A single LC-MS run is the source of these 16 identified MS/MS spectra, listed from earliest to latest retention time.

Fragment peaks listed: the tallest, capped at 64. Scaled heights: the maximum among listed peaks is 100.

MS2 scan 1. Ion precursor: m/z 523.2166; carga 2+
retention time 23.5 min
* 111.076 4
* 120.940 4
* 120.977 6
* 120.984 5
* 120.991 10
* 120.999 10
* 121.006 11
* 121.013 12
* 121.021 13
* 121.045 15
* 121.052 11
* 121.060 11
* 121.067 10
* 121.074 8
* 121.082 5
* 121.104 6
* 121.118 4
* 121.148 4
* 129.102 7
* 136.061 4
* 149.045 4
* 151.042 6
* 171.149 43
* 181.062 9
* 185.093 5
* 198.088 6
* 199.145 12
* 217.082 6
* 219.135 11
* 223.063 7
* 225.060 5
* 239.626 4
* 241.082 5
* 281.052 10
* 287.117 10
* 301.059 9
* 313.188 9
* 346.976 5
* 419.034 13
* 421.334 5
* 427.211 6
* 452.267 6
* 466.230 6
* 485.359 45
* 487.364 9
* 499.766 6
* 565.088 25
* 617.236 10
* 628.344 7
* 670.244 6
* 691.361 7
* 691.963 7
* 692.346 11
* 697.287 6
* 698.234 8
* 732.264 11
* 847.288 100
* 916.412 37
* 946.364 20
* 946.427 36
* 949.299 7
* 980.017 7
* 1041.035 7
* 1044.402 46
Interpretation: VVDDSNEHM
P(correct): 99%
PTMs: none; Calculated monoisotopic mass: 1044.4182 Da; Explained intensity: 27%; Stretches of unproven order: S5-E7, H8-M9
Labelled peaks:
mz,ion
171.149,a(2)
199.145,b(2)
287.117,y(2)
617.236,y(5)
732.264,y(6)
847.288,y(7)
946.364,y(8)

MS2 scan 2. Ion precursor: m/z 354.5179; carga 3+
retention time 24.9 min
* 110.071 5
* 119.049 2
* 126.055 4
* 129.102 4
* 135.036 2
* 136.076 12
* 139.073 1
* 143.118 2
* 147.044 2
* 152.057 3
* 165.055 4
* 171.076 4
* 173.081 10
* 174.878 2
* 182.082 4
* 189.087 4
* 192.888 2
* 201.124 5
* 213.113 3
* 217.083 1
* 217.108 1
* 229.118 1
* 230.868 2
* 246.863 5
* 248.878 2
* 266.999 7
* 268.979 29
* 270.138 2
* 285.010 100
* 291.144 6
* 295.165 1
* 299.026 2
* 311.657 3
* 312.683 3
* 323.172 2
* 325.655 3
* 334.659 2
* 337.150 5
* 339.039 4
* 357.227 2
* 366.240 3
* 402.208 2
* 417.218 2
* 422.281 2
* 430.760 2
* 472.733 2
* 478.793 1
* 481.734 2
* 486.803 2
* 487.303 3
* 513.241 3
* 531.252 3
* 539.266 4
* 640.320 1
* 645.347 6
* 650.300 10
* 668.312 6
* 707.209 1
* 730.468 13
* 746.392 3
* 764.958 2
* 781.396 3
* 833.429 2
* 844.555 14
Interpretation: VESTGRHIY
P(correct): 90%
PTMs: none; Calculated monoisotopic mass: 1060.5302 Da; Explained intensity: 13%; Stretches of unproven order: G5-H7
Labelled peaks:
mz,ion
110.071,imm. H
136.076,imm. Y
182.082,y(1)
201.124,a(2)
229.118,b(2)
295.165,y(2)
417.218,y(7)++
472.733,y(8)-H2O++
481.734,y(8)++
645.347,y(5)
746.392,y(6)
833.429,y(7)

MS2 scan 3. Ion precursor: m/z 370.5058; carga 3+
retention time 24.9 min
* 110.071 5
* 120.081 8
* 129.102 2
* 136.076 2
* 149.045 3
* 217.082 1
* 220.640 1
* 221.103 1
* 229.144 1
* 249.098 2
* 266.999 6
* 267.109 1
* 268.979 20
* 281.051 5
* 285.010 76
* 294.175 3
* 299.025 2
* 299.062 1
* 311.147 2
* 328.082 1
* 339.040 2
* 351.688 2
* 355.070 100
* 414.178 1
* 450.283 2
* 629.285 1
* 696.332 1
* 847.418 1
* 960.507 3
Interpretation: DEYDHKRF
P(correct): 90%
PTMs: none; Calculated monoisotopic mass: 1108.4938 Da; Explained intensity: 9%; Stretches of unproven order: D1-Y3, K6-F8
Labelled peaks:
mz,ion
110.071,imm. H
120.081,imm. F
136.076,imm. Y
217.082,a(2)
294.175,y(4)++
351.688,y(5)++
450.283,y(3)
847.418,y(6)-H2O

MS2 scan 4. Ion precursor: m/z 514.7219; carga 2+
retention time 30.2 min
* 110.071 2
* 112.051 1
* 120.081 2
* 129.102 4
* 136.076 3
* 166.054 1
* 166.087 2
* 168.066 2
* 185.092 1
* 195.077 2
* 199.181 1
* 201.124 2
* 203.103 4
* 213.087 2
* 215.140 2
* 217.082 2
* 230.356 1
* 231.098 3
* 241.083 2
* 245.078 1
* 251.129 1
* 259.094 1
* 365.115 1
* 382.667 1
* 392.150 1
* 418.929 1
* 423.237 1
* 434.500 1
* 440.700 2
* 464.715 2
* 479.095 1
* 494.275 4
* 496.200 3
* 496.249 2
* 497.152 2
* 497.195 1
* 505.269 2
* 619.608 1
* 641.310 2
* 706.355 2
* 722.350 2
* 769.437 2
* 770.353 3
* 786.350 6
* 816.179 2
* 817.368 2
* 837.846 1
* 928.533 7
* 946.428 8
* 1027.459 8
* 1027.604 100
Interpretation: EEEM[Oxidation]ARTF
P(correct): 90%
PTMs: oxidation on M4; Calculated monoisotopic mass: 1027.4281 Da; Explained intensity: 11%; Stretches of unproven order: R6-T7
Labelled peaks:
mz,ion
120.081,imm. F
166.087,y(1)
231.098,a(2)
241.083,b(2)-H2O
259.094,b(2)
423.237,y(3)
494.275,y(4)
641.310,y(5)
706.355,y(6)-CH4SO
770.353,y(6)

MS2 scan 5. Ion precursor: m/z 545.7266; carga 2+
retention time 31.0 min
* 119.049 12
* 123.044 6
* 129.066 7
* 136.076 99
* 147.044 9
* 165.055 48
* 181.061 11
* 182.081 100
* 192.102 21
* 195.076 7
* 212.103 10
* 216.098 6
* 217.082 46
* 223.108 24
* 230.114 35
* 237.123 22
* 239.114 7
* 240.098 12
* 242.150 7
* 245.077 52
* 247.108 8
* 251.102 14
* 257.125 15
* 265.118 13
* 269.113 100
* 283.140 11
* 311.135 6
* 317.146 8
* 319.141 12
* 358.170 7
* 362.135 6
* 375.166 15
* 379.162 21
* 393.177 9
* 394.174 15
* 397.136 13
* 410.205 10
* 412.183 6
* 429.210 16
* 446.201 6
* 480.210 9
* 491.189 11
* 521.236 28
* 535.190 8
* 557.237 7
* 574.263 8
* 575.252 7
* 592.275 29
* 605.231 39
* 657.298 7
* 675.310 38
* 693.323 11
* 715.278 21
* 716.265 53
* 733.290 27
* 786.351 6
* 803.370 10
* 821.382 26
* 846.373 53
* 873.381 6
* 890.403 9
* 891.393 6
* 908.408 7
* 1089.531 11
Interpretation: DEIQNGDHY
P(correct): 99%
PTMs: none; Calculated monoisotopic mass: 1089.4363 Da; Explained intensity: 40%; Stretches of unproven order: D1-E2, G6-D7
Labelled peaks:
mz,ion
136.076,imm. Y
182.081,y(1)
217.082,a(2)
245.077,b(2)
319.141,y(2)
491.189,y(4)
605.231,y(5)
715.278,y(6)-H2O
716.265,y(6)-NH3
733.290,y(6)
846.373,y(7)
Probably co-isolated: YTQQATQSY (2+, m/z 545.25): b(2) 265.118, y(2) 269.113, b(3) 393.177, b(4) 521.236, b(5) 592.275, b(6) 693.323, b(7) 821.382, b(8) 908.408

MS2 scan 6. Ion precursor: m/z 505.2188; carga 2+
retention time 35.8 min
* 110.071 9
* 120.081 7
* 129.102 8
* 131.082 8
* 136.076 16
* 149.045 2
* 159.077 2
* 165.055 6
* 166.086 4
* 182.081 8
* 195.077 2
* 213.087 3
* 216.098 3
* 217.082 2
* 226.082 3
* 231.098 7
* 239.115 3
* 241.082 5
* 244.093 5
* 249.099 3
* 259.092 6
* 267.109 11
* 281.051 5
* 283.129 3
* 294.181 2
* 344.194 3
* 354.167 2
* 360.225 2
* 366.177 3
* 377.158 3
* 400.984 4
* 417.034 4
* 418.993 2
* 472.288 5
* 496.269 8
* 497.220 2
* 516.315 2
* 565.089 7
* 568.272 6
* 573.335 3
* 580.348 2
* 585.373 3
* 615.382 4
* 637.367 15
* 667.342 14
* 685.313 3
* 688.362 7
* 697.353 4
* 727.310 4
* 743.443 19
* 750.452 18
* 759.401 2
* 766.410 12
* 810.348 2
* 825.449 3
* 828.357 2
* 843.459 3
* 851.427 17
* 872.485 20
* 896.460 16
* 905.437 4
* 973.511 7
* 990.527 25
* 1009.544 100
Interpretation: VEHMTETY
P(correct): 90%
PTMs: none; Calculated monoisotopic mass: 1008.4222 Da; Explained intensity: 10%; Stretches of unproven order: V1-H3, T5-E6
Labelled peaks:
mz,ion
110.071,imm. H
136.076,imm. Y
182.081,y(1)
283.129,y(2)
366.177,b(3)
497.220,b(4)
727.310,b(6)
810.348,b(7)-H2O
828.357,b(7)

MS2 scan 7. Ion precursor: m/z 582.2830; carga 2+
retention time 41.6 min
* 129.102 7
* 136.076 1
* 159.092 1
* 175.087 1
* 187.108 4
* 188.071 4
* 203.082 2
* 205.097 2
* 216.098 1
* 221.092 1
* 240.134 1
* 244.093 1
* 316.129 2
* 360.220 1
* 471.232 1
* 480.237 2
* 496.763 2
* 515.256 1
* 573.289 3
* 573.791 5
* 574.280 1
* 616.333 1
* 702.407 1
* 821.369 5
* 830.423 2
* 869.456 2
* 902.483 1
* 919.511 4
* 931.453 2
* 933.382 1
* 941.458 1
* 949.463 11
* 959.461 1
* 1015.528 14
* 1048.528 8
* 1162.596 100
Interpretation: DVKEETKEW
P(correct): 99%
PTMs: none; Calculated monoisotopic mass: 1162.5506 Da; Explained intensity: 22%; Stretches of unproven order: E4-K7
Labelled peaks:
mz,ion
159.092,imm. W
187.108,a(2)
205.097,y(1)
316.129,y(2)-H2O
471.232,b(8)-H2O++
480.237,b(8)++
821.369,y(6)
830.423,b(7)
931.453,y(7)-H2O
941.458,b(8)-H2O
949.463,y(7)
959.461,b(8)
1048.528,y(8)

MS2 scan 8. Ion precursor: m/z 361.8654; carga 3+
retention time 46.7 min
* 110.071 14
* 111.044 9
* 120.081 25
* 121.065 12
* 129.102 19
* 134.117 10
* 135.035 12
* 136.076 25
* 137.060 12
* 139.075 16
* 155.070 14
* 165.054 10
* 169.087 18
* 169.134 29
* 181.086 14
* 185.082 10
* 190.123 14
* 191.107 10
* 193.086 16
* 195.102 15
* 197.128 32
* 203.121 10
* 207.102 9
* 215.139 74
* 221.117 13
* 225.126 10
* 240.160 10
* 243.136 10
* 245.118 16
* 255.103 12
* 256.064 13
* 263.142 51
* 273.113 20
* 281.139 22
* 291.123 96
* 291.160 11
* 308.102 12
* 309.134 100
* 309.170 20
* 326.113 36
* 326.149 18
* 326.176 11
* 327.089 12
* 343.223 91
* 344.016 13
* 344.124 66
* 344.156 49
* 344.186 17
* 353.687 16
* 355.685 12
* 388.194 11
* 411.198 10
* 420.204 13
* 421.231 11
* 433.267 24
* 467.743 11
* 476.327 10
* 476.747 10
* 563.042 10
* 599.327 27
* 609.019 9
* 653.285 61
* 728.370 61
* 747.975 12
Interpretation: LELESRHSL
P(correct): 98%
PTMs: none; Calculated monoisotopic mass: 1082.5720 Da; Explained intensity: 17%; Stretches of unproven order: L1-E2, S5-S8
Labelled peaks:
mz,ion
110.071,imm. H
215.139,a(2)
225.126,b(2)-H2O
243.136,b(2)
291.160,y(5)-H2O++
355.685,y(6)-H2O++
421.231,y(7)++
467.743,b(8)-H2O++
476.747,b(8)++
599.327,y(5)
728.370,y(6)

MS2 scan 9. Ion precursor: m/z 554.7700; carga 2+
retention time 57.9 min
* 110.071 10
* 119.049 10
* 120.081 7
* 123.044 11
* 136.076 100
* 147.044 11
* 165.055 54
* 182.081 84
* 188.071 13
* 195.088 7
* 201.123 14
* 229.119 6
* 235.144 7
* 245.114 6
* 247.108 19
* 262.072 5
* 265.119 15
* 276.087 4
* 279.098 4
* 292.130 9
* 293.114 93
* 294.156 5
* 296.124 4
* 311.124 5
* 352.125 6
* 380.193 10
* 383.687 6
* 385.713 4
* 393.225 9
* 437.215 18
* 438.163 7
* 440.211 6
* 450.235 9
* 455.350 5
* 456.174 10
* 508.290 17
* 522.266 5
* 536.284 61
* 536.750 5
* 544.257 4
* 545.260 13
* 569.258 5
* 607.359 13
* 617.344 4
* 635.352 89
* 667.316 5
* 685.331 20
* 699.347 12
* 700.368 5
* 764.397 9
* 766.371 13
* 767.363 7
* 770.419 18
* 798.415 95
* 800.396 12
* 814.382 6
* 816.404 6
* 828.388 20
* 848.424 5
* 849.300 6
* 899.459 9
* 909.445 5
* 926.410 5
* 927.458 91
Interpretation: LEHGVVYEY
P(correct): 99%
PTMs: none; Calculated monoisotopic mass: 1107.5237 Da; Explained intensity: 65%; Stretches of unproven order: L1-H3
Labelled peaks:
mz,ion
110.071,imm. H
136.076,imm. Y
182.081,y(1)
195.088,int(HG)
293.114,y(2)-H2O
294.156,int(HGV)
311.124,y(2)
380.193,b(3)
393.225,int(HGVV)
437.215,b(4)
456.174,y(3)-H2O
508.290,a(5)
536.284,b(5)
607.359,a(6)
617.344,b(6)-H2O
635.352,b(6)
770.419,a(7)
798.415,b(7)
899.459,a(8)
909.445,b(8)-H2O
927.458,b(8)

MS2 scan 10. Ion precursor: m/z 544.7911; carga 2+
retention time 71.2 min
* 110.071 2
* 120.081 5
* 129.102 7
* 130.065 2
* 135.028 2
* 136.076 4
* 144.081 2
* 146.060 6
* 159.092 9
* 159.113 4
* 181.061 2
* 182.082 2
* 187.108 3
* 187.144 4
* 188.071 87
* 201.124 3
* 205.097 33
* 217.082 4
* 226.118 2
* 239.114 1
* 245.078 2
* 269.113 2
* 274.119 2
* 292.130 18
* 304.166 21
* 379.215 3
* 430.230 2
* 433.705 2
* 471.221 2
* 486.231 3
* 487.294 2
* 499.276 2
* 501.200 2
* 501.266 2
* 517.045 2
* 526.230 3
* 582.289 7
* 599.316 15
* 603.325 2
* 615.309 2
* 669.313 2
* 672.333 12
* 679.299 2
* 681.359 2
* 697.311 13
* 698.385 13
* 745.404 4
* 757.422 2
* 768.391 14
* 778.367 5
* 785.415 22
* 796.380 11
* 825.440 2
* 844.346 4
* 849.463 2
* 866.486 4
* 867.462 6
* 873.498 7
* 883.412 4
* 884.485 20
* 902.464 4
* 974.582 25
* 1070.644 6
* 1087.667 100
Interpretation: SVKDANGIVW
P(correct): 99%
PTMs: none; Calculated monoisotopic mass: 1087.5662 Da; Explained intensity: 27%; Stretches of unproven order: S1-V2, K3-D4
Labelled peaks:
mz,ion
159.092,imm. W
159.113,a(2)
187.108,b(2)
205.097,y(1)
304.166,y(2)
430.230,b(4)
501.266,b(5)
615.309,b(6)
672.333,b(7)
757.422,a(8)
768.391,b(8)-NH3
785.415,b(8)
867.462,b(9)-NH3
884.485,b(9)

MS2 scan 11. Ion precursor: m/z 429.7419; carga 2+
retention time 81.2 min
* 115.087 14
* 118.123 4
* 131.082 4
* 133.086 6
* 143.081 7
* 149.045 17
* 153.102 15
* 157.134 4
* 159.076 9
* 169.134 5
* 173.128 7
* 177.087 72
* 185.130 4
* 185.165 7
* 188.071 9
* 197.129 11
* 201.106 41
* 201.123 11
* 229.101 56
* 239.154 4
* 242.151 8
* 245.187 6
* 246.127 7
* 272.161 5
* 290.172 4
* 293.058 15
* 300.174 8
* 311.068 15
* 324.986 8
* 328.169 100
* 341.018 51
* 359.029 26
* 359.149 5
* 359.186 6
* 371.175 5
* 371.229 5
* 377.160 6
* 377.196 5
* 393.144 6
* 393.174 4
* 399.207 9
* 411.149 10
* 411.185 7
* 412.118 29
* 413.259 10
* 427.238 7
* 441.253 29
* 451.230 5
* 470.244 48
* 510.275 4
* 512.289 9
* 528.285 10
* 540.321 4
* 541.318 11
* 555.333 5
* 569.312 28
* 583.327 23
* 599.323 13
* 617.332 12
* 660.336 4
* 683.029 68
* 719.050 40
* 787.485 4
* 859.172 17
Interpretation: AAVPMVLSA
P(correct): 99%
PTMs: none; Calculated monoisotopic mass: 857.4681 Da; Explained intensity: 39%; Stretches of unproven order: P4-M5, S8-A9
Labelled peaks:
mz,ion
115.087,a(2)
143.081,b(2)
159.076,y(2)-H2O
177.087,y(2)
242.151,b(3)
272.161,y(3)-H2O
290.172,y(3)
328.169,int(VPM)
371.229,y(4)-H2O
399.207,int(AVPM)
427.238,int(VPMV)
441.253,int(PMVL)
470.244,b(5)
528.285,int(PMVLS)
541.318,a(6)
569.312,b(6)
599.323,y(6)-H2O
617.332,y(6)

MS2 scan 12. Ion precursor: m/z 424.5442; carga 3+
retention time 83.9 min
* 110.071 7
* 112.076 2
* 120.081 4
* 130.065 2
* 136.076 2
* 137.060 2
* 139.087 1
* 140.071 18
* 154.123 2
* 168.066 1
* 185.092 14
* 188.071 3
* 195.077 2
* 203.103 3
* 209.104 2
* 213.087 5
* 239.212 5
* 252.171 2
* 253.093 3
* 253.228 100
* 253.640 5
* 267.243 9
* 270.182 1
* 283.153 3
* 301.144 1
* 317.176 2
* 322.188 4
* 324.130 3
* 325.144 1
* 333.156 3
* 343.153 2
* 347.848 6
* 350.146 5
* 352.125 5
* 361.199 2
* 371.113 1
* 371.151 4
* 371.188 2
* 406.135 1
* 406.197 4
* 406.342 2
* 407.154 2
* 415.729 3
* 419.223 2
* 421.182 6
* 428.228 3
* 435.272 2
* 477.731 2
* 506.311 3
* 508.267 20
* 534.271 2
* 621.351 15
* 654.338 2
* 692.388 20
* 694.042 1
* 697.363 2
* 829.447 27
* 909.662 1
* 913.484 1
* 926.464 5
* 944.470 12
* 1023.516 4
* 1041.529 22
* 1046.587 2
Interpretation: ETPDHAIFRW
P(correct): 99%
PTMs: none; Calculated monoisotopic mass: 1270.6095 Da; Explained intensity: 43%; Stretches of unproven order: E1-T2
Labelled peaks:
mz,ion
110.071,imm. H
120.081,imm. F
203.103,a(2)
213.087,b(2)-H2O
322.188,int(HAI)
324.130,int(DHA)
347.848,y(8)+++
350.146,int(PDH)
361.199,y(2)
421.182,int(PDHA)
508.267,y(3)
534.271,b(9)++
621.351,y(4)
692.388,y(5)
829.447,y(6)
926.464,y(7)-H2O
944.470,y(7)
1023.516,y(8)-H2O
1041.529,y(8)

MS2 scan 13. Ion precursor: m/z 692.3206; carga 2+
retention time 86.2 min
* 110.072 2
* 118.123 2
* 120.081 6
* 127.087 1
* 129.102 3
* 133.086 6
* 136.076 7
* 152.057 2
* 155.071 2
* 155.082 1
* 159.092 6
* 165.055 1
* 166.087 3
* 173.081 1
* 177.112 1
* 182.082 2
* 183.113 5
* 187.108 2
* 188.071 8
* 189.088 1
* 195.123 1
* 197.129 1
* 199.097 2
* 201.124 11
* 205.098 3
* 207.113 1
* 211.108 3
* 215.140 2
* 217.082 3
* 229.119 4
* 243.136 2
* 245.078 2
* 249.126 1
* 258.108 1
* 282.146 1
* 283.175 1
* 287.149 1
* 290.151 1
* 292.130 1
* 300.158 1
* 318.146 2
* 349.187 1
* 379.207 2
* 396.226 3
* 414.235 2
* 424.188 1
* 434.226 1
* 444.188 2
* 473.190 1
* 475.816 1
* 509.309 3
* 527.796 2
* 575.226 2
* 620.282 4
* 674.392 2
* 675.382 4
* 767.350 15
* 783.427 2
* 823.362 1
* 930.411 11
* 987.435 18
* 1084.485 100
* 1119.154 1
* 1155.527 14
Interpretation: EVAPGYFSRDGW
P(correct): 99%
PTMs: none; Calculated monoisotopic mass: 1382.6255 Da; Explained intensity: 69%; Stretches of unproven order: E1-V2, S8-G11
Labelled peaks:
mz,ion
120.081,imm. F
127.087,int(PG-CO)
136.076,imm. Y
155.082,int(PG)
159.092,imm. W
201.124,a(2)
205.098,y(1)
211.108,b(2)-H2O
229.119,b(2)
282.146,b(3)-H2O
300.158,b(3)
318.146,int(PGY)
620.282,y(5)
767.350,y(6)
930.411,y(7)
987.435,y(8)
1084.485,y(9)
1155.527,y(10)

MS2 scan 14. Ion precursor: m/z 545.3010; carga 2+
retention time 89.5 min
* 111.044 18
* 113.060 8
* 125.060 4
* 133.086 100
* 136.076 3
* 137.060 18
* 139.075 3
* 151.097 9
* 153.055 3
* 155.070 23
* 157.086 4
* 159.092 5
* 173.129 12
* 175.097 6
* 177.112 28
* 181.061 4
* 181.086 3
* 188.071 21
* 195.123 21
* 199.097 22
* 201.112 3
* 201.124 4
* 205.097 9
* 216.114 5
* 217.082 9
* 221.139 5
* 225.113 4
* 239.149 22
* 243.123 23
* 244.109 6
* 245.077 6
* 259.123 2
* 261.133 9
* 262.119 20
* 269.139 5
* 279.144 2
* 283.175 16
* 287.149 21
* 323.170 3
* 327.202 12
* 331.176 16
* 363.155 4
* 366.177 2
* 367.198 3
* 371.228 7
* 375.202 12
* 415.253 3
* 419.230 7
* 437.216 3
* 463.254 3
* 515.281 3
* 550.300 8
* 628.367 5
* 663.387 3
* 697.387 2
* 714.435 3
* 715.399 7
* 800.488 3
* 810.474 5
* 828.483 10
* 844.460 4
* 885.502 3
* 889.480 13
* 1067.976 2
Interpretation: SIDKGTLIGW
P(correct): 90%
PTMs: none; Calculated monoisotopic mass: 1088.5866 Da; Explained intensity: 17%; Stretches of unproven order: S1-I2, D3-L7
Labelled peaks:
mz,ion
159.092,imm. W
173.129,a(2)
201.124,b(2)
205.097,y(1)
244.109,y(2)-H2O
262.119,y(2)
375.202,y(3)
697.387,b(7)-H2O
715.399,b(7)
800.488,a(8)
810.474,b(8)-H2O
828.483,b(8)
885.502,b(9)
889.480,y(8)

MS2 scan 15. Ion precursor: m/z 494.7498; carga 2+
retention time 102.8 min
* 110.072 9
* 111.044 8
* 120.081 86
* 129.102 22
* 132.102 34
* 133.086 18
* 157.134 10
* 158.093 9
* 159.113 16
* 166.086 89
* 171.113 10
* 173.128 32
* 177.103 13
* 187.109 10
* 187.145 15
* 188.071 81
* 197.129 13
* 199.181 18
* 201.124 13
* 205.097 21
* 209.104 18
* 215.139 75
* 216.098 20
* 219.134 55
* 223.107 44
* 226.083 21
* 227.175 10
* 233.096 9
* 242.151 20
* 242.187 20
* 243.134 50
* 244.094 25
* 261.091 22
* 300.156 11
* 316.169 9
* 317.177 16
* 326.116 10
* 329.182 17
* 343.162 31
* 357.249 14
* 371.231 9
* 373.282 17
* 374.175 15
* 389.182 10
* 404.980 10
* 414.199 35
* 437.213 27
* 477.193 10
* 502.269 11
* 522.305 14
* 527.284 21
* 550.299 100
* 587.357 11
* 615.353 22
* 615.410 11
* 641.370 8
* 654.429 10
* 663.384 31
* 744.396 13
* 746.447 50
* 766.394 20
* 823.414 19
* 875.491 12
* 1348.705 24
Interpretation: HAIDIICGF
P(correct): 99%
PTMs: none; Calculated monoisotopic mass: 987.4848 Da; Explained intensity: 32%; Stretches of unproven order: H1-A2, I3-D4
Labelled peaks:
mz,ion
110.072,imm. H
120.081,imm. F
166.086,y(1)
205.097,y(2)-H2O
209.104,b(2)
223.107,y(2)
300.156,int(AID)
326.116,y(3)
437.213,b(4)
522.305,a(5)
550.299,b(5)
663.384,b(6)
766.394,b(7)
823.414,b(8)

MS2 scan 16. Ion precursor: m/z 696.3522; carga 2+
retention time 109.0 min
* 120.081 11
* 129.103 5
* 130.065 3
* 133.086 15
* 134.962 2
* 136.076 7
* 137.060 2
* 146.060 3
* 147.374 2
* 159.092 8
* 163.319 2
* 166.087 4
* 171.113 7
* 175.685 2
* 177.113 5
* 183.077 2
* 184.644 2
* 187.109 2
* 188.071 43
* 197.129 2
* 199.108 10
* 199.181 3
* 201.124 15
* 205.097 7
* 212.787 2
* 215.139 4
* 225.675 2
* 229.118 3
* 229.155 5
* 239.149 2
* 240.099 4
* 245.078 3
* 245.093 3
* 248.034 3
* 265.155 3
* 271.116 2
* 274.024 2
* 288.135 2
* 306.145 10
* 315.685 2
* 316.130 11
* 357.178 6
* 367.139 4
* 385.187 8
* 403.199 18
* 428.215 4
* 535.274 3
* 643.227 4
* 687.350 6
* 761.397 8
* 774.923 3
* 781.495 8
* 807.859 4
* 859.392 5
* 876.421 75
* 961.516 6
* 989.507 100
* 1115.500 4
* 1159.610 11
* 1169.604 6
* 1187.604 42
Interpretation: DLNYRVDLPTW
P(correct): 99%
PTMs: none; Calculated monoisotopic mass: 1390.6881 Da; Explained intensity: 64%; Stretches of unproven order: D1-L2, N3-V6
Labelled peaks:
mz,ion
136.076,imm. Y
159.092,imm. W
171.113,int(PT-CO)
199.108,int(PT)
201.124,a(2)
205.097,y(1)
229.118,b(2)
288.135,y(2)-H2O
306.145,y(2)
385.187,y(3)-H2O
403.199,y(3)
535.274,b(9)-NH3++
687.350,prec-H2O++
761.397,b(6)
859.392,b(7)-NH3
876.421,b(7)
961.516,a(8)
989.507,b(8)
1159.610,a(10)
1169.604,b(10)-H2O
1187.604,b(10)

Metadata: The sample analysed here came from Homo sapiens. Recorded for this sample: material: primary tumor tissue (large intestine); clinical group: colorectal adenocarcinoma; extract: HLA class I peptides (W6/32 immunoprecipitation). No protease was added before measurement. Spectrometer: Orbitrap Ascend.